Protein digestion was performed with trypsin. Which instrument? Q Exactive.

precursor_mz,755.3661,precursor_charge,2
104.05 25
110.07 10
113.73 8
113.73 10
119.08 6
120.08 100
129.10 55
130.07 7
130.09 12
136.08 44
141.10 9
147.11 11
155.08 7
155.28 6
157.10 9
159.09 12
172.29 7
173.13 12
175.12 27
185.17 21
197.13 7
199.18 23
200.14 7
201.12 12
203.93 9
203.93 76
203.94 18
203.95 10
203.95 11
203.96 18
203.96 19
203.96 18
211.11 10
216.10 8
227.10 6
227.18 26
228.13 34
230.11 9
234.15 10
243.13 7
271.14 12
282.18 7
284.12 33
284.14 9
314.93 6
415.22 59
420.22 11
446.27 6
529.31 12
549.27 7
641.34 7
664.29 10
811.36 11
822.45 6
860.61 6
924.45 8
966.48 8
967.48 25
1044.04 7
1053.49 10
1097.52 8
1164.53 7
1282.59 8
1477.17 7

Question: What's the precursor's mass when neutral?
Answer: 1508.718 Da, the result of (m/z minus 1.00728) times 2.

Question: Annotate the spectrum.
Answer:
147.11 y1 +K
234.15 y2 +S
420.22 y3 +W
549.27 y4 +E
664.29 y5 +D
811.36 y6 +F
924.45 y7 +L
1053.49 y8 +E
1282.59 y10 +TQ
228.13 b2 +LN
129.10 y1-H2O
130.09 y1-NH3
211.11 b2-NH3
200.14 a2
120.08 imm(F)
159.09 imm(W)

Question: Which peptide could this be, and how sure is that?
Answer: LNTQELFDEWSK (confidence 0.99)

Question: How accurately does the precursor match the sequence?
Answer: Using the theoretical m/z of 755.3646, one obtains an error of +1.9 ppm.

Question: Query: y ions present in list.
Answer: y1, y2, y3, y4, y5, y6, y7, y8 and y10.

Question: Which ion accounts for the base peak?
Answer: The peak at m/z 120.08 is the ion imm(F), which here means the immonium ion of phenylalanine.